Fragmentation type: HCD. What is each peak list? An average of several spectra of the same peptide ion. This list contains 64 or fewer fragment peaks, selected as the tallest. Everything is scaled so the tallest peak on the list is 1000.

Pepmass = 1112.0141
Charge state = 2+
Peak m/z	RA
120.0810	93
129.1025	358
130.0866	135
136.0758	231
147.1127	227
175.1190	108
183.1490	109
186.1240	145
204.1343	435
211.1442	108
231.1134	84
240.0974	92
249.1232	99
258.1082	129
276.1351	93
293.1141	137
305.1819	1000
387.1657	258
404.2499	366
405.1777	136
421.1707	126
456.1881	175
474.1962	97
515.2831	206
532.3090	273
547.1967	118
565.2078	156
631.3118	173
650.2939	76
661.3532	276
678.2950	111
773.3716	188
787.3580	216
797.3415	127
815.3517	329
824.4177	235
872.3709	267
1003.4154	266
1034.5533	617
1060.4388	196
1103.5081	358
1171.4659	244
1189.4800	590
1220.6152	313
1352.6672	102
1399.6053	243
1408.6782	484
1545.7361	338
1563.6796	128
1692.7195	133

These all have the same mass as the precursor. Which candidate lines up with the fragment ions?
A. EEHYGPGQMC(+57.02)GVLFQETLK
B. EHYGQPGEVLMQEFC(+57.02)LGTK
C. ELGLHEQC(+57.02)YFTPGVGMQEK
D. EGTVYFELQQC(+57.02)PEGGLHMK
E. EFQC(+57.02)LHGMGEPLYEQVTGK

It is E, EFQC(+57.02)LHGMGEPLYEQVTGK.

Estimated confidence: 0.98
Peak annotations: 147.11 -> y1 +K, 204.13 -> y2 +G, 305.18 -> y3 +T, 404.25 -> y4 +V, 532.31 -> y5 +Q, 661.35 -> y6 +E, 824.42 -> y7 +Y, 1034.55 -> y9 +PL, 1220.62 -> y11 +GE, 1408.68 -> y13 +GM, 1545.74 -> y14 +H, 773.37 -> y14 2+, 405.18 -> b3 +EFQ, 565.21 -> b4 +C(+57.02), 678.30 -> b5 +L, 815.35 -> b6 +H, 872.37 -> b7 +G, 1003.42 -> b8 +M, 1060.44 -> b9 +G, 1189.48 -> b10 +E, 1399.61 -> b12 +PL, 129.10 -> y1-H2O, 130.09 -> y1-NH3, 186.12 -> y2-H2O, 515.28 -> y5-NH3, 387.17 -> b3-H2O, 547.20 -> b4-H2O, 797.34 -> b6-H2O, 1171.47 -> b10-H2O, 249.12 -> a2, 650.29 -> a5, 787.36 -> a6, 1103.51 -> precursor-NH3 2+, 183.15 -> internal PL-CO, 211.14 -> internal PL, 240.10 -> internal EQ-H2O, 258.11 -> internal EQ, 276.14 -> internal FQ, 293.11 -> internal YE, 421.17 -> internal YEQ, 631.31 -> internal PLYEQ, 120.08 -> immonium F, 136.08 -> immonium Y